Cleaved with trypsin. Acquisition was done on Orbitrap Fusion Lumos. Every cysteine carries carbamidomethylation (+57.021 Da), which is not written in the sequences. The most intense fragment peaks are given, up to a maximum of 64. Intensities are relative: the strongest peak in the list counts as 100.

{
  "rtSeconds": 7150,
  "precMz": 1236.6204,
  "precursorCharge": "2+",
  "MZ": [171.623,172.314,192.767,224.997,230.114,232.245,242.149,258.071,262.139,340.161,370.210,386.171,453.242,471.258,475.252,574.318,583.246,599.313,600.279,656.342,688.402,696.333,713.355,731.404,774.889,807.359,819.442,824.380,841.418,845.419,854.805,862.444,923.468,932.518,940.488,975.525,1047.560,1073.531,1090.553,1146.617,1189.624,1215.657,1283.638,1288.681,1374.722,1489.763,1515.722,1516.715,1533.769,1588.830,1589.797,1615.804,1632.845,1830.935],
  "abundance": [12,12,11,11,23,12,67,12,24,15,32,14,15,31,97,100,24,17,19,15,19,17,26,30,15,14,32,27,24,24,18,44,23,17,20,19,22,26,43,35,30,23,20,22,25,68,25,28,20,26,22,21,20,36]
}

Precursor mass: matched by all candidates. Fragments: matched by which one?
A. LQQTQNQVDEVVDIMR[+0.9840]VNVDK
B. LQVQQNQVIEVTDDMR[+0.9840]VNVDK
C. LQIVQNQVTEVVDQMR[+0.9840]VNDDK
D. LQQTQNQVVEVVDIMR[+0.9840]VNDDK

A = LQQTQNQVDEVVDIMR[+0.9840]VNVDK. For the b and y ions, the match counts are 17 for A, 6 for B, 2 for C and 8 for D.

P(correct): 0.90
Peak annotations:
- 230.114: internal QT
- 242.149: b2
- 262.139: y2
- 370.210: b3
- 453.242: b4-H2O
- 471.258: b4
- 475.252: y4
- 574.318: y5
- 599.313: b5
- 696.333: b6-NH3
- 713.355: b6
- 731.404: y6
- 824.380: b7-NH3
- 841.418: b7
- 845.419: y7-NH3
- 862.444: y7
- 923.468: b8-NH3
- 940.488: b8
- 975.525: y8
- 1073.531: y9-NH3
- 1090.553: y9
- 1189.624: y10
- 1283.638: b11
- 1288.681: y11
- 1515.722: y13-NH3
- 1516.715: y13-NH3 13C